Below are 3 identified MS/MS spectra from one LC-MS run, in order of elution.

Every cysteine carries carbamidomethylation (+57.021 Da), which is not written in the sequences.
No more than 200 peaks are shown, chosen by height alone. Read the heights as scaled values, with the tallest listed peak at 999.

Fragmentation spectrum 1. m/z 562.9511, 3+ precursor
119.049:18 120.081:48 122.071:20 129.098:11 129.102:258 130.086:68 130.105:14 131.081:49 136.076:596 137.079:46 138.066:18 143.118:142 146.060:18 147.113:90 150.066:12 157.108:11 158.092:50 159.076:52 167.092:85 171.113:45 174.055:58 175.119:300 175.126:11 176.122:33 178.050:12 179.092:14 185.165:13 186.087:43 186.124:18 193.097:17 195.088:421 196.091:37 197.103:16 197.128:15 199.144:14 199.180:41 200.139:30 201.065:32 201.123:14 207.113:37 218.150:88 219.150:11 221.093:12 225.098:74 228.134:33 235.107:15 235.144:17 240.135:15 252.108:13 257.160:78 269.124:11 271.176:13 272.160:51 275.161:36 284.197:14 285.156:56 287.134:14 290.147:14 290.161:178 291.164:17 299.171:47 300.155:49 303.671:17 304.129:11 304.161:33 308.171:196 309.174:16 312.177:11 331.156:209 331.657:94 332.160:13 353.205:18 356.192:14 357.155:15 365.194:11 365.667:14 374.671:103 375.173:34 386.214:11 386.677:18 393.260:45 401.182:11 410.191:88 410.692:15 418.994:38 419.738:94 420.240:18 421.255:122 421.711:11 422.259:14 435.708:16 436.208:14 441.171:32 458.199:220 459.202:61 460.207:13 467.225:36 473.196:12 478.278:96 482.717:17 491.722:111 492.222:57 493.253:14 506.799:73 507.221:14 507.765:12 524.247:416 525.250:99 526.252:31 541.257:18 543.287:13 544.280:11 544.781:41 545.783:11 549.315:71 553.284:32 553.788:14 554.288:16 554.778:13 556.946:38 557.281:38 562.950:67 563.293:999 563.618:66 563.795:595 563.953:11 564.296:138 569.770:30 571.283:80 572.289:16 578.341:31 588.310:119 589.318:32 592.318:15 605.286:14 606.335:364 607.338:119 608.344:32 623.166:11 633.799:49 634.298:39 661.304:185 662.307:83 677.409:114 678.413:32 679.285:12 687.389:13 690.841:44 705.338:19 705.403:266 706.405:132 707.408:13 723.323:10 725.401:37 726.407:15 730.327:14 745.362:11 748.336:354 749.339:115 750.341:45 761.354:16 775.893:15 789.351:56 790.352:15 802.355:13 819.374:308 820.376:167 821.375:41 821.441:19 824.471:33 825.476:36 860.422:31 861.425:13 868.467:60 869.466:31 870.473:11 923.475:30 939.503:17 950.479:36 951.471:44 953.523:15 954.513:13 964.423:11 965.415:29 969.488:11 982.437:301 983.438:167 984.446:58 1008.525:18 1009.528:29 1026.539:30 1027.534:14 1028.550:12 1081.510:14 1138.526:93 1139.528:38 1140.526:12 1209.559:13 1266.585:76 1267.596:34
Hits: {"HGLIGAGVYASHGYER": 0.99}
Bonds covered: 14 of 15
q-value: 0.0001
Precursor neutral mass: 1685.831 Da
Order taken from the database: H1-G2
Marked peaks: 136.076: immonium Y; 195.088: b2; 524.247: y4; 606.335: b7; 748.336: y6; 819.374: y7; 982.437: y8; 175.119: y1; 705.403: b8; 331.156: y5(2+); 308.171: b3; 661.304: y5; 290.161: b3-18; 983.438: y8 iso1; 820.376: y7 iso1; 143.118: int. GL-28; 706.405: b8 iso1; 421.255: b4; 607.338: b7 iso1; 749.339: y6 iso1; 677.409: a8; 491.722: y8(2+); 374.671: y6(2+); 525.250: y4 iso1; 478.278: b5; 331.657: y5(2+) iso1; 1138.526: y10; 410.191: y7(2+); 167.092: a2; 662.307: y5 iso1; 1266.585: y12; 225.098: int. SH; 549.315: b6; 562.950: parent(3+); 868.467: b9; 984.446: y8 iso2; 492.222: y8(2+) iso1; 285.156: int. GAGV; 159.076: int. AS; 158.092: y1-17; 131.081: int. AS-28; 633.799: y12(2+); 299.171: int. IGAG; 137.079: immonium Y iso1; 171.113: int. GL; 393.260: a4; 750.341: y6 iso2; 186.087: int. GAG; 821.375: y7 iso2; 634.298: y12(2+) iso1; 557.281: parent-18(3+) iso1; 556.946: parent-18(3+); 1139.528: y10 iso1; 196.091: b2 iso1; 207.113: int. YA-28; 275.161: b6(2+); 467.225: y3; 1267.596: y12 iso1; 375.173: y6(2+) iso1; 176.122: y1 iso1; 304.161: y2; 228.134: int. AGV; 678.413: a8 iso1; 608.344: b7 iso2; 526.252: y4 iso2; 869.466: b9 iso1; 578.341: a7; 1026.539: b11; 569.770: y10(2+); 965.415: y8-17; 353.205: b8(2+); 541.257: y9(2+); 1008.525: b11-18; 303.671: b7(2+); 939.503: b10; 193.097: int. GY-28; 291.164: b3-18 iso1; 482.717: y8-18(2+); 309.174: b3 iso1; 197.103: int. SH-28; 235.107: int. YA; 410.692: y7(2+) iso1; 507.221: y4-17; 730.327: y6-18; 422.259: b4 iso1; 287.134: y2-17; 1081.510: y9; 605.286: y11(2+); 365.667: y6-18(2+); 284.197: int. GLI; 1027.534: b11 iso1; 332.160: y5(2+) iso2; 687.389: b8-18; 1209.559: y11; 802.355: y7-17; 707.408: b8 iso2; 1140.526: y10 iso2; 221.093: int. GY; 401.182: y7-18(2+); 870.473: b9 iso2; 964.423: y8-18; 157.108: y1-18

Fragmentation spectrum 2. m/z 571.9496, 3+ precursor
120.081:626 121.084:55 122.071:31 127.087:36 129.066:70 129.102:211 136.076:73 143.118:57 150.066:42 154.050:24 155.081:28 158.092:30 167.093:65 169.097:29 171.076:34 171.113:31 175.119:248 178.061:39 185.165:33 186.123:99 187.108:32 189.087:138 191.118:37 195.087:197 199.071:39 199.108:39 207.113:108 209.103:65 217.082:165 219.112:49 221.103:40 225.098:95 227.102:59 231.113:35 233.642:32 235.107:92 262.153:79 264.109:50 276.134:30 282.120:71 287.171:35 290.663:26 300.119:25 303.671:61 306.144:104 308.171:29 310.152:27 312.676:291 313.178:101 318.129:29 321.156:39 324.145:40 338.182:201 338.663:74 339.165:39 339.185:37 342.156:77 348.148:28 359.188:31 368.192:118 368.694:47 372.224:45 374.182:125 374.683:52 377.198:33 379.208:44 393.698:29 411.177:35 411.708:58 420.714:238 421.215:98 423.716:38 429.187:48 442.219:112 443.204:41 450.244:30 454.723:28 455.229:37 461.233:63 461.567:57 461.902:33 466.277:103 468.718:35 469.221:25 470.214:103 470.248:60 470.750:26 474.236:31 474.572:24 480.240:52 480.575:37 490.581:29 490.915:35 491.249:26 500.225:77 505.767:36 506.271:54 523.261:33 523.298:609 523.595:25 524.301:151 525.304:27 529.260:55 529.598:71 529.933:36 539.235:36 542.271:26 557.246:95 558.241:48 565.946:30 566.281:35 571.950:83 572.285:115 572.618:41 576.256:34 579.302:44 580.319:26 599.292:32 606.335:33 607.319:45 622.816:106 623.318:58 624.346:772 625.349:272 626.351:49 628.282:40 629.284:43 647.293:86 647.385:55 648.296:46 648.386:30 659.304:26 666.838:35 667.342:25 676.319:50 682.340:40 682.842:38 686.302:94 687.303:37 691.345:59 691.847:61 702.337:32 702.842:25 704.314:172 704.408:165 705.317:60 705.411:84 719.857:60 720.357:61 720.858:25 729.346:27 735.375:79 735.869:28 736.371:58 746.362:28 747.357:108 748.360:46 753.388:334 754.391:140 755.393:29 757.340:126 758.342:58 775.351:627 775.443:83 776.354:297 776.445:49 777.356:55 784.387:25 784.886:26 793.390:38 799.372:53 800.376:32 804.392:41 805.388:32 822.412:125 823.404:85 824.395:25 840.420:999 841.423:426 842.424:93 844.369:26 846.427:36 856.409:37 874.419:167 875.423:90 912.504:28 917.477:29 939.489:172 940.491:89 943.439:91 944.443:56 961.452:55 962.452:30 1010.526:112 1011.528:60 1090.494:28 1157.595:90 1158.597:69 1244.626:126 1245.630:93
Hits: {"GAFGHSFAVSETGKYR": 0.99}
Bonds covered: 14 of 15
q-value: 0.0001
Precursor neutral mass: 1712.827 Da
Order taken from the database: G1-A2
Marked peaks: 840.420: y7; 624.346: y5; 775.351: b8; 120.081: immonium F; 523.298: y4; 841.423: y7 iso1; 753.388: y6; 776.354: b8 iso1; 312.676: y5(2+); 625.349: y5 iso1; 175.119: y1; 420.714: y7(2+); 338.182: y2; 195.087: int. GH; 704.314: b7; 939.489: y8; 874.419: b9; 217.082: int. SE; 524.301: y4 iso1; 754.391: y6 iso1; 189.087: int. SE-28; 1244.626: y11; 757.340: b8-18; 822.412: y7-18; 368.192: y6-18(2+); 572.285: parent(3+) iso1; 1010.526: y9; 442.219: a5; 207.113: int. SF-28; 747.357: a8; 622.816: y11(2+); 306.144: int. SFA; 470.214: b5; 466.277: y3; 313.178: y5(2+) iso1; 186.123: int. GK; 421.215: y7(2+) iso1; 225.098: int. HS; 557.246: b6; 686.302: b7-18; 842.424: y7 iso2; 1245.630: y11 iso1; 235.107: int. SF; 943.439: b10-18; 875.423: b9 iso1; 1157.595: y10; 940.491: y8 iso1; 571.950: parent(3+); 735.375: y6-18; 262.153: y4(2+); 342.156: int. FGH; 136.076: immonium Y; 529.598: y14(3+) iso1; 282.120: int. GHS; 129.066: b2; 1158.597: y10 iso1; 167.093: int. GH-28; 303.671: y5-18(2+); 720.357: y13(2+) iso1; 691.847: y12(2+) iso1; 1011.528: y9 iso1; 470.248: y8(2+); 705.317: b7 iso1; 719.857: y13(2+); 691.345: y12(2+); 758.342: b8-18 iso1; 411.708: y7-18(2+); 623.318: y11(2+) iso1; 143.118: int. AV-28; 944.443: b10-18 iso1; 961.452: b10; 529.260: y14(3+); 777.356: b8 iso2; 121.084: immonium F iso1; 506.271: y4-17; 480.240: y13(3+); 676.319: a7; 264.109: int. GHS-18; 219.112: int. AF; 626.351: y5 iso2; 429.187: int. FGHS; 368.694: y6-18(2+) iso1; 748.360: a8 iso1; 607.319: y5-17; 579.302: y10(2+); 572.618: parent(3+) iso2; 443.204: int. HSFA; 682.340: y12-18(2+); 321.156: y2-17; 199.071: int. SE-18; 682.842: y12-18(2+) iso1; 793.390: y14(2+); 687.303: b7-18 iso1; 480.575: y13(3+) iso1; 339.185: y2 iso1; 191.118: int. AF-28; 856.409: b9-18; 505.767: y9(2+); 539.235: b6-18; 846.427: a9; 529.933: y14(3+) iso2; 287.171: int. TGK; 566.281: parent-18(3+) iso1; 377.198: y6(2+); 606.335: y5-18; 233.642: y3(2+); 187.108: int. VS; 171.113: int. AV; 158.092: y1-17; 962.452: b10 iso1; 565.946: parent-18(3+); 276.134: b3; 169.097: int. VS-18; 755.393: y6 iso2; 318.129: int. SET; 1090.494: b11; 525.304: y4 iso2; 470.750: y8(2+) iso1; 784.886: y14-18(2+) iso1; 720.858: y13(2+) iso2; 784.387: y14-18(2+); 300.119: int. SET-18
Probably co-isolated: AAVHAAYDHAGPVYLR [z=3] - 379.208: b4; 450.244: b5; 647.385: y5; 704.408: y6; 775.443: y7; 799.372: b8; 912.504: y8

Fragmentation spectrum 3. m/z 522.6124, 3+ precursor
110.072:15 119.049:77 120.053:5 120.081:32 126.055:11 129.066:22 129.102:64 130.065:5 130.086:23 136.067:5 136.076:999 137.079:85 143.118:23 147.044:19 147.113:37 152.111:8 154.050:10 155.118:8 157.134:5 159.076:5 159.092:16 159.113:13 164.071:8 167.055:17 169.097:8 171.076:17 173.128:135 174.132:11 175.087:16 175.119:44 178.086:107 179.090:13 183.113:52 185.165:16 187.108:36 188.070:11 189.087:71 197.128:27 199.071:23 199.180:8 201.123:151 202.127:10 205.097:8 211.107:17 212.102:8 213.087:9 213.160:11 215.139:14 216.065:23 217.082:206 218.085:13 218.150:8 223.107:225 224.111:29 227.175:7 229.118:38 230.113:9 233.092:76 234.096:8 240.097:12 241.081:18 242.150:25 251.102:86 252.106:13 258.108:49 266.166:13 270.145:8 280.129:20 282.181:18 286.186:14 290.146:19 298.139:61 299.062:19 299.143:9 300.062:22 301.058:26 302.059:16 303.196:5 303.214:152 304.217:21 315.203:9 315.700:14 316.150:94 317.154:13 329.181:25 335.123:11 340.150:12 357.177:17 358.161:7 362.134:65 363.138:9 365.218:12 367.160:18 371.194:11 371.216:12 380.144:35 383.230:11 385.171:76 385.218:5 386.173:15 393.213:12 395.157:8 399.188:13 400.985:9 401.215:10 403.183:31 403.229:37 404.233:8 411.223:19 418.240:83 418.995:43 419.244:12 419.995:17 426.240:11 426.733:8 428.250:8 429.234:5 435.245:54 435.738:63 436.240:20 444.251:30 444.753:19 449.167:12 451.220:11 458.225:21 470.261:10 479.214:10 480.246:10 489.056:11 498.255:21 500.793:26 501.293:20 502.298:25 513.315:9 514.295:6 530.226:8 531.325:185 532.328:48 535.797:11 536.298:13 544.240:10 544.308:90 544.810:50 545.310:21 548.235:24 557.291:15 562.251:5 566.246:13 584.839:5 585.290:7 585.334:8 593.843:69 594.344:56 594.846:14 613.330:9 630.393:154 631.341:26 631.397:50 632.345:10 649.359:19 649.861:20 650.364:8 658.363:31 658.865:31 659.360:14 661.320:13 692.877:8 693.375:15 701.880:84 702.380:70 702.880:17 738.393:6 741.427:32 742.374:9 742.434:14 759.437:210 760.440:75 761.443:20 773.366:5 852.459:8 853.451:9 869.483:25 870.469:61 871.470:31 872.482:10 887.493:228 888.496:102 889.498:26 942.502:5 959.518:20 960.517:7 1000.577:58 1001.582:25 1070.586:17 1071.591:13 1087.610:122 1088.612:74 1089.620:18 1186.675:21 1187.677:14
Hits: {"YSEVSIQEVIDRK": 0.99}
Bonds covered: 12 of 12
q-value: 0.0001
Precursor neutral mass: 1564.815 Da
Order taken from the database: none
Marked peaks: 136.076: immonium Y; 887.493: y7; 223.107: a2; 759.437: y6; 217.082: int. SE; 531.325: y4; 630.393: y5; 303.214: y2; 201.123: int. SI; 173.128: int. SI-28; 1087.610: y9; 888.496: y7 iso1; 316.150: int. SEV; 544.308: y9(2+); 251.102: b2; 137.079: immonium Y iso1; 701.880: y12(2+); 418.240: y3; 233.092: b2-18; 760.440: y6 iso1; 1088.612: y9 iso1; 189.087: int. SE-28; 702.380: y12(2+) iso1; 593.843: y10(2+); 362.134: b3-18; 129.102: y1-18; 435.738: y7-17(2+); 298.139: int. SEV-18; 870.469: y7-17; 1000.577: y8; 594.344: y10(2+) iso1; 435.245: y7-18(2+); 183.113: int. SI-18; 544.810: y9(2+) iso1; 631.397: y5 iso1; 258.108: int. QE; 532.328: y4 iso1; 229.118: int. EV; 147.113: y1; 187.108: int. VS; 380.144: b3; 741.427: y6-18; 403.183: int. SEVS; 871.470: y7-17 iso1; 658.363: y11(2+); 658.865: y11(2+) iso1; 444.251: y7(2+); 224.111: a2 iso1; 889.498: y7 iso2; 500.793: y8(2+); 869.483: y7-18; 329.181: int. SIQ; 242.150: int. IQ; 1001.582: y8 iso1; 548.235: b5-18; 130.086: y1-17; 199.071: int. SE-18; 1186.675: y10; 458.225: int. SIQE; 545.310: y9(2+) iso2; 304.217: y2 iso1; 649.861: y11-18(2+) iso1; 761.443: y6 iso2; 436.240: y7-17(2+) iso1; 501.293: y8(2+) iso1; 444.753: y7(2+) iso1; 649.359: y11-18(2+); 1089.620: y9 iso2; 211.107: int. EV-18; 702.880: y12(2+) iso2; 1070.586: y9-17; 357.177: int. QEV; 185.165: int. VI-28; 315.700: y5(2+); 742.434: y6-18 iso1; 1187.677: y10 iso1; 286.186: y2-17; 594.846: y10(2+) iso2; 159.113: int. VS-28; 317.154: int. SEV iso1; 266.166: y4(2+); 566.246: b5; 1071.591: y9-17 iso1; 218.085: int. SE iso1; 536.298: y9-17(2+) iso1; 661.320: b6-18; 252.106: b2 iso1; 419.244: y3 iso1; 240.097: int. QE-18; 371.216: y6-18(2+); 451.220: a4; 174.132: int. SI-28 iso1; 535.797: y9-17(2+); 213.160: int. VI; 371.194: int. IQE; 202.127: int. SI iso1; 479.214: b4; 401.215: y3-17; 470.261: int. IQEV; 363.138: b3-18 iso1; 230.113: int. QE-28; 299.143: int. SEV-18 iso1; 513.315: y4-18; 428.250: int. VSIQ; 169.097: int. VS-18; 650.364: y11-18(2+) iso2; 585.334: y10-17(2+); 692.877: y12-18(2+); 234.096: b2-18 iso1; 152.111: y2(2+); 514.295: y4-17; 429.234: int. EVSI; 584.839: y10-18(2+); 385.218: int. IDR

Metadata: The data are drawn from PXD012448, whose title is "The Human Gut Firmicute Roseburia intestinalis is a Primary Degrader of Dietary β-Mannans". Taxon: Roseburia intestinalis L1-82. The study asks how the gut Firmicute Roseburia intestinalis degrades dietary β-mannans. Cultures grown on YCFA with glucose or acetylated galactoglucomannan (AcGGM) as sole carbon source were compared by label-free proteomics of gel-fractionated proteins. Sample conditions: strain: L1-82; genome: PRJNA30005; medium: YCFA with 0.5% glucose; time: mid-exponential phase. Proteolysis: trypsin. Acquired on Q Exactive with HCD.